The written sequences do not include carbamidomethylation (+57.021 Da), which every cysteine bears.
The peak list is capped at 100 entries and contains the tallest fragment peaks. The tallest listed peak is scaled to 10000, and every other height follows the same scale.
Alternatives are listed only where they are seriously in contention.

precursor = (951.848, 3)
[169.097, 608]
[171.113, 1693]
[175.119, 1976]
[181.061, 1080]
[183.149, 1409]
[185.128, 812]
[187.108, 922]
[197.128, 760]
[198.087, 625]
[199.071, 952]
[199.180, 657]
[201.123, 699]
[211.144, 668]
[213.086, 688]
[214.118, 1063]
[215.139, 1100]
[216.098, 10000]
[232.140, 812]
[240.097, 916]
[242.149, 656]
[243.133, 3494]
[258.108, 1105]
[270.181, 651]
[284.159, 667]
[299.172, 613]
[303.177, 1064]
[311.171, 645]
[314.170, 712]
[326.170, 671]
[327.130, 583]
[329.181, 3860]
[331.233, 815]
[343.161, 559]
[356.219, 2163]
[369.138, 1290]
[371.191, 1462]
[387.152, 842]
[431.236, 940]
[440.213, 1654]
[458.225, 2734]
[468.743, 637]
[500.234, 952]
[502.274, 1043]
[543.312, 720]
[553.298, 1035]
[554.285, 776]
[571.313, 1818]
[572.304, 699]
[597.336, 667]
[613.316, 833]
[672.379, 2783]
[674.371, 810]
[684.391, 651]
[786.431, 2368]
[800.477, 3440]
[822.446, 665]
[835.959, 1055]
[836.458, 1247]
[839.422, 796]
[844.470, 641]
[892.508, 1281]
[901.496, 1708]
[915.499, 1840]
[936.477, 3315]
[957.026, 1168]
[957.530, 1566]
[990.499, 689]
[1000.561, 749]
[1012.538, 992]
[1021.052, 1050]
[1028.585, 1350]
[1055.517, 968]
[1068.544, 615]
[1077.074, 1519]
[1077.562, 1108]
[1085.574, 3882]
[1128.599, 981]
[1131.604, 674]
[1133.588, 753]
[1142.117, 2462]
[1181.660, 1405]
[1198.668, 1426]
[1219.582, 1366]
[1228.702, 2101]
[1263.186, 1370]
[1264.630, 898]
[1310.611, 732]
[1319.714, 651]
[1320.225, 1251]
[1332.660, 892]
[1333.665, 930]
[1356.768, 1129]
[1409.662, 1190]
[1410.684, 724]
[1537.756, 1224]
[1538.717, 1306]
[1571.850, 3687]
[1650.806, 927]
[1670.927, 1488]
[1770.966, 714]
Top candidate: SQLELIEQELVSQQSLLDKGLAQAGR
Posterior probability: 0.99
Molecular formula: C122H209N35O43
Backbone bonds with an ion: 21 of 25
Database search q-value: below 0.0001
From protein: Membrane fusion protein (MFP) family protein (SPO3729, Q5LM35)
Species: Ruegeria pomeroyi
Precursor neutral mass: 2852.522 Da
Order not shown by the fragments: S1-Q2, S12-Q13, S15-L16, G20-L21
Ions assigned: y1 at 175.119, y2 at 232.140, y3 at 303.177, y4 at 431.236, y5 at 502.274, y7 at 672.379, y8 at 800.477, y9 at 915.499, y10 at 1028.585, y12 at 1228.702, y13 at 1356.768, y15 at 1571.850, y15^2 at 786.431, y16 at 1670.927, y16^2 at 835.959, y17^2 at 892.508, y18^2 at 957.026, y19^2 at 1021.052, y20^2 at 1085.574, y21^2 at 1142.117, y22^2 at 1198.668, y23^2 at 1263.186, y24^2 at 1319.714, b2 at 216.098, b3 at 329.181, b4 at 458.225, b5 at 571.313, b6 at 684.391, y19-17^2 at 1012.538, y20-17^2 at 1077.074, b2-18 at 198.087, b2-17 at 199.071, b3-18 at 311.171, b4-18 at 440.213, b5-18 at 553.298, b5-17 at 554.285, a5 at 543.312, internal VS-18 at 169.097, internal LA at 185.128, internal VS at 187.108, internal SL at 201.123, internal LE-28 at 215.139, internal EQ-18 at 240.097, internal QL at 242.149, internal LE at 243.133, internal EQ at 258.108, internal LEL at 356.219, internal EQE-18 at 369.138, internal QLE at 371.191, internal EQE at 387.152, internal IEQE at 500.234, y16^2 M+1 at 836.458, y18^2 M+1 at 957.530, y24^2 M+1 at 1320.225
Another precursor seems to contribute: AVVAGEYDHLPEGAFYMVGGIDEVIAK [z=3] - b2 at 171.113, b3 at 270.181, y3 at 331.233, y6 at 674.371, y9 at 901.496, y10 at 1000.561, b10 at 1055.517, y11 at 1131.604, b14 at 1409.662

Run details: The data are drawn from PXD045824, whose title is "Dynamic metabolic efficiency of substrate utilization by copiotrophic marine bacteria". The study's record names Alteromonas macleodii and Ruegeria pomeroyi DSS-3. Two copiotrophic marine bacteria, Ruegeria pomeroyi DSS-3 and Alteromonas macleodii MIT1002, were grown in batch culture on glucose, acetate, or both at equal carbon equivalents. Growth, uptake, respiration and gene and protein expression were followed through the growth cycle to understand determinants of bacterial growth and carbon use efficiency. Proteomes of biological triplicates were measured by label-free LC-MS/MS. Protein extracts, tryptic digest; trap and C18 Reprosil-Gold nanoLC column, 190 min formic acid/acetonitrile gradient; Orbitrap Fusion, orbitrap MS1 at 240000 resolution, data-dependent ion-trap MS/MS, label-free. Recorded for this sample: strain: DSS-3; material: cells; medium: glucose + acetate. Proteins were digested with trypsin. Data were collected on Orbitrap Fusion.